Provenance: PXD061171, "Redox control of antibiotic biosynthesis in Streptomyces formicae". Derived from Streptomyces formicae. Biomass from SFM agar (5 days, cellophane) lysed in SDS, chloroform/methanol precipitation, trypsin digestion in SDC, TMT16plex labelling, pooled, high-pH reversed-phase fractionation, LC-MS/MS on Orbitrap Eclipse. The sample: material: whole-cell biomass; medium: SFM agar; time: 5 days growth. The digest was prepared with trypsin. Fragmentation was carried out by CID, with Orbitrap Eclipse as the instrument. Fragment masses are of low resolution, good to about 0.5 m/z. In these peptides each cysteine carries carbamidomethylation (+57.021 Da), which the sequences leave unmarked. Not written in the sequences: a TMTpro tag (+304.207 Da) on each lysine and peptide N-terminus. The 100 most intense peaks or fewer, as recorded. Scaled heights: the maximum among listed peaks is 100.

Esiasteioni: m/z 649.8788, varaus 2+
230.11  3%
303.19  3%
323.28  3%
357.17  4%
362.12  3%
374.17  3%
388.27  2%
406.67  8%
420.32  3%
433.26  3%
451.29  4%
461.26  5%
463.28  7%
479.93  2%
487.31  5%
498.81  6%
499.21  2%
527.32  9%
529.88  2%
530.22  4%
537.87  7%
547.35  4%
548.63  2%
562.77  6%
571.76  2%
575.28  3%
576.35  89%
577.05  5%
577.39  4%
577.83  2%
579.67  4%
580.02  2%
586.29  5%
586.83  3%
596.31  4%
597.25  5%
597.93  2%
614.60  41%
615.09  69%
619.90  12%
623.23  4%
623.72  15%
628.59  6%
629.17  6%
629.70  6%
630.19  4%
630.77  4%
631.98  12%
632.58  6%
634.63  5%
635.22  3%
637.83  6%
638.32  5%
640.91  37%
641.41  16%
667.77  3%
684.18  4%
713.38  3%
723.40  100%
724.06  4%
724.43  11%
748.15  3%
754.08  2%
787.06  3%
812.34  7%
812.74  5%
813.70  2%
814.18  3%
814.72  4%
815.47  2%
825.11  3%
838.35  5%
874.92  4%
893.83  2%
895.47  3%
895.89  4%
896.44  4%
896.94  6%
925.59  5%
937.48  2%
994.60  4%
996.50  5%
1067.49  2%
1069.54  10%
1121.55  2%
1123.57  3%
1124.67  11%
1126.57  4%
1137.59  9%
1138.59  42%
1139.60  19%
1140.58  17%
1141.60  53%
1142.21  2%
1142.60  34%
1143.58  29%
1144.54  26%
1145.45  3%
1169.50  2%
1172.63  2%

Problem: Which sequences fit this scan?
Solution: GVDHVLAGAR, confident

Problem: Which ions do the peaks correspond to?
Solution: 723.40 -> y7, 576.35 -> b3, 640.91 -> prec-18(2+), 1124.67 -> b9, 527.32 -> b8(2+), 812.34 -> b5, 586.29 -> y6, 925.59 -> b6, 487.31 -> y5, 461.26 -> b2, 838.35 -> y8, 996.50 -> b7, 303.19 -> y3, 713.38 -> b4, 433.26 -> a2, 374.17 -> y4, 937.48 -> y9